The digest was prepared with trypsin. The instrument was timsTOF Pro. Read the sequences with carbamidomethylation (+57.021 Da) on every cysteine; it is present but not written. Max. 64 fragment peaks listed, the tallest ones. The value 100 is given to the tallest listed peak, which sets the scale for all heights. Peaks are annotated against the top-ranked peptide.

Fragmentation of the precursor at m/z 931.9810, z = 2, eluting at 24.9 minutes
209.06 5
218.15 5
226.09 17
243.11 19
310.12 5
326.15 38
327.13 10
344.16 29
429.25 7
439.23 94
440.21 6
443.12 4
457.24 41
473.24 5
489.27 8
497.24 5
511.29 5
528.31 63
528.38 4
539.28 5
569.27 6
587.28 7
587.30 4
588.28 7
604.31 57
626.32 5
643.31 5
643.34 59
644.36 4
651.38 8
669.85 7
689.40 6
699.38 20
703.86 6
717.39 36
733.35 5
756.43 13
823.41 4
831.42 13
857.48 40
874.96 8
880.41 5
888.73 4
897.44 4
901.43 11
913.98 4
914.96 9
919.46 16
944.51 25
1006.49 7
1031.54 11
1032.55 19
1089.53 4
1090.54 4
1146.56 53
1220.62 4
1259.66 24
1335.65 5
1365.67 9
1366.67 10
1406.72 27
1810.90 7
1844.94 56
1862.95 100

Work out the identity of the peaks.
{"1862.95": "prec", "439.23": "b4-H2O", "528.31": "y5", "643.34": "y6", "604.31": "b5", "1146.56": "y11", "457.24": "b4", "857.48": "y8", "326.15": "b3-H2O", "717.39": "b6", "344.16": "b3", "1406.72": "y13", "944.51": "y9", "1259.66": "y12", "699.38": "b6-H2O", "243.11": "b2", "919.46": "b8", "756.43": "y7", "901.43": "b8-H2O", "1031.54": "y10", "327.13": "b3-NH3", "874.96": "y16++", "489.27": "int(IFID)", "429.25": "y8++", "587.28": "b5-NH3", "1006.49": "b9", "440.21": "b4-NH3", "689.40": "a6", "703.86": "y13++", "511.29": "y5-NH3", "626.32": "y6-NH3", "1335.65": "b12", "1220.62": "b11", "1090.54": "b10-H2O iso1", "1089.53": "b10-H2O"}

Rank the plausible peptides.
1. NQTIFIDSSTIDPNVAK - 99%

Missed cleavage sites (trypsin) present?
Missed sites: 0.

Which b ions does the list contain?
b2, b3, b4, b5, b6, b8, b9, b11 and b12.

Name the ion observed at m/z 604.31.
m/z 604.31 is labelled b5, which refers to the first 5 residues (NQTIF), charge 1+.